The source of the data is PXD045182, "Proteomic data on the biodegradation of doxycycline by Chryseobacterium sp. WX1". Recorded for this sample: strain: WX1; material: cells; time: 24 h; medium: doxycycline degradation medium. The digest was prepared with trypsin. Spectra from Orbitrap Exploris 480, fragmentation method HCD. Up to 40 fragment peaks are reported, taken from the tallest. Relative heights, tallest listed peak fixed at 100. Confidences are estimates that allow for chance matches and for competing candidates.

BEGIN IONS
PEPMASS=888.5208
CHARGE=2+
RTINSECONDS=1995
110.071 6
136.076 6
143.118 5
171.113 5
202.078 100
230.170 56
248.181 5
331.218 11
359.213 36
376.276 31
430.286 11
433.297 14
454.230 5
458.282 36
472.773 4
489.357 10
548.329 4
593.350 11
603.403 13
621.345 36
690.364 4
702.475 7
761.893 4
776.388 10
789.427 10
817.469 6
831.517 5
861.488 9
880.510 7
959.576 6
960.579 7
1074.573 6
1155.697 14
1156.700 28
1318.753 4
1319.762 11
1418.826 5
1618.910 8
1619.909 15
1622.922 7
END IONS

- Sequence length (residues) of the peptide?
  Length: 11 residues.

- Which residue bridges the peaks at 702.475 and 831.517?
  The gap is 129.042, which matches glutamate (E), residue mass 129.043.

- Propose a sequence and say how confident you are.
  * [TMT6plex]-EVYPVQEVNLK[TMT6plex] (very high, 99%)

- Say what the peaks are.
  [(376.276, "y1+"), (489.357, "y2+"), (603.403, "y3+"), (702.475, "y4+"), (831.517, "y5+"), (959.576, "y6+"), (1155.697, "y8+"), (1318.753, "y9+"), (359.213, "b1+"), (458.282, "b2+"), (621.345, "b3+"), (817.469, "b5+"), (1074.573, "b7+"), (331.218, "a1+"), (430.286, "a2+"), (593.350, "a3+"), (454.230, "PVQE internal"), (136.076, "Y immonium"), (230.170, "intact tag"), (960.579, "y6+ iso1")]

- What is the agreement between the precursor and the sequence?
  The theoretical value, m/z 888.5190, yields a relative error of +2.0 ppm.

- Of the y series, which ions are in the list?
  y1, y2, y3, y4, y5, y6, y8 and y9.